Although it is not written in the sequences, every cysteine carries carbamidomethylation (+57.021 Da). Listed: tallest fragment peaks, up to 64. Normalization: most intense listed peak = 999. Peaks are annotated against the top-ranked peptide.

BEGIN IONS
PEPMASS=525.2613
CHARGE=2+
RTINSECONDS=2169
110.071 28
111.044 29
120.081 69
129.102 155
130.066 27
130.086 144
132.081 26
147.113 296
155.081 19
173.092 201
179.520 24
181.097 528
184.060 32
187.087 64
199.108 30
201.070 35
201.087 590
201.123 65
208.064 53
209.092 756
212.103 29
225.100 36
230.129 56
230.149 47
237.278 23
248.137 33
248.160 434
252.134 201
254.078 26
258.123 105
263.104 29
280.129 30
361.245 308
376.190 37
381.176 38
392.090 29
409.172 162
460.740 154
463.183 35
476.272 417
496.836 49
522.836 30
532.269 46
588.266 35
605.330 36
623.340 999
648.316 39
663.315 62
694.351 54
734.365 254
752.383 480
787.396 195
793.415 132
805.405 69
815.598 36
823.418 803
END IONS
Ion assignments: imm. F at 120.08, y1-H2O at 129.10, y1-NH3 at 130.09, y1 at 147.11, int(AE-CO) at 173.09, a2 at 199.11, int(AE) at 201.09, b2-H2O at 209.09, y4-NH3++ at 230.13, y2-H2O at 230.15, y2 at 248.16, int(FN[+0.9840]) at 263.10, b3-H2O at 280.13, y3 at 361.25, b4-H2O at 409.17, y8++ at 460.74, int(AEFN[+0.9840]) at 463.18, y4 at 476.27, y5-H2O at 605.33, y5 at 623.34, y6-H2O at 734.37, y6 at 752.38, y7-H2O at 805.41, y7 at 823.42
Call: EPAEFN[+0.9840]LTK
Confidence: very strong
Mass error: +0.3 ppm
Intensity explained: 75%
Protein: Allergin-1 (MILR1, Q7Z6M3)
Residues: 177-185

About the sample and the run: Species: Homo sapiens. The peptides come from proteins digested with trypsin. The fragments were produced by HCD.